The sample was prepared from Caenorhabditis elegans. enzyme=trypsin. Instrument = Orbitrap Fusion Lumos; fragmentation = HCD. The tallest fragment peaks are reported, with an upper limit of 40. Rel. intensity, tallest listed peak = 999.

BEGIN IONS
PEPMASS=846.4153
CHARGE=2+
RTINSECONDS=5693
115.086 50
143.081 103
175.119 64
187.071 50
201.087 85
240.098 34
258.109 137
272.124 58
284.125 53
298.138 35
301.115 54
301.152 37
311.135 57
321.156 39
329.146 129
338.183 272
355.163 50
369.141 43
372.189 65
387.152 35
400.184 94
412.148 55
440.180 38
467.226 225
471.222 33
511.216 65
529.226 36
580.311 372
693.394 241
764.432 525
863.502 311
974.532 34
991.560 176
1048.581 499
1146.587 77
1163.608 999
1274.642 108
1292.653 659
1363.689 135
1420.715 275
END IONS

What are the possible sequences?
AAEGAEN[Deamidated]GQVAIIEYR
Match confidence: 99%

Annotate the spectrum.
a2 115.086; b2 143.081; y1 175.119; int(EG) 187.071; int(AE) 201.087; int(AEG-H2O) 240.098; int(AEG) 258.109; b3 272.124; int(N[Deamidated]GQ) 301.115; a4 301.152; b4-H2O 311.135; y2-NH3 321.156; b4 329.146; y2 338.183; a5 372.189; int(EGAE) 387.152; b5 400.184; y3 467.226; b6-H2O 511.216; b6 529.226; y4 580.311; y5 693.394; y6 764.432; y7 863.502; y8-NH3 974.532; y8 991.560; y9 1048.581; y10-NH3 1146.587; y10 1163.608; y11-H2O 1274.642; y11 1292.653; y12 1363.689; y13 1420.715

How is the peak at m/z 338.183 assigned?
m/z 338.183: y2, the last 2 residues (YR), charge 1+.

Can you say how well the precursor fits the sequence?
Against the calculated m/z of 846.4154, the error is -0.1 ppm.